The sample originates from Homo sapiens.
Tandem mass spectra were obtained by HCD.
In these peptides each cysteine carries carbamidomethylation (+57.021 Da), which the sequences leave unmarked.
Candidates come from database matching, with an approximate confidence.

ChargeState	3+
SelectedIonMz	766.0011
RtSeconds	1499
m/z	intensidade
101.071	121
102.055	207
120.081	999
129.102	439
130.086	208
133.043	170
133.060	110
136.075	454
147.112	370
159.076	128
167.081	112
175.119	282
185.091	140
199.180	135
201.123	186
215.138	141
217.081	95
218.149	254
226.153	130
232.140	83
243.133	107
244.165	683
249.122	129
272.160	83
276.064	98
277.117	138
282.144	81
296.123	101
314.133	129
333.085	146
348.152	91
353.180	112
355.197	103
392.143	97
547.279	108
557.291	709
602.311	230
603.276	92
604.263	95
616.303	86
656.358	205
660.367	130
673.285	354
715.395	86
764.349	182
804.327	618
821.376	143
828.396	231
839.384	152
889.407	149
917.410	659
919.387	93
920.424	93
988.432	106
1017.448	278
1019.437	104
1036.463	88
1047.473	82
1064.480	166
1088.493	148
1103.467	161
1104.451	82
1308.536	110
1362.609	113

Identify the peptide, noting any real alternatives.
SAQRDDMIFEDCGDVPSEPK, 0.99

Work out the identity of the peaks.
120.08 is immonium F, 557.29 is y5, 244.17 is y2, 917.41 is b8, 804.33 is b7, 129.10 is y1-18, 147.11 is y1, 673.29 is b6, 130.09 is y1-17, 102.06 is immonium E, 656.36 is y6, 133.04 is immonium C(cam), 1064.48 is b9, 1103.47 is y10, 333.09 is int DCG, 185.09 is int PS, 277.12 is int FE, 226.15 is y2-18, 314.13 is int PSE, 249.12 is int FE-28, 159.08 is b2, 101.07 is immonium Q, 167.08 is int PS-18, 1308.54 is b11, 988.43 is y9, 355.20 is y3-18, 296.12 is int PSE-18, 276.06 is int DC, 392.14 is int FED, 217.08 is int SE

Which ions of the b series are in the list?
b2, b6, b7, b8, b9 and b11.

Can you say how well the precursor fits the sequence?
theoretical_mz=766.0001; error=+1.4 ppm.

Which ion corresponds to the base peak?
The signal at m/z 120.081 corresponds to immonium F, namely the immonium ion of phenylalanine.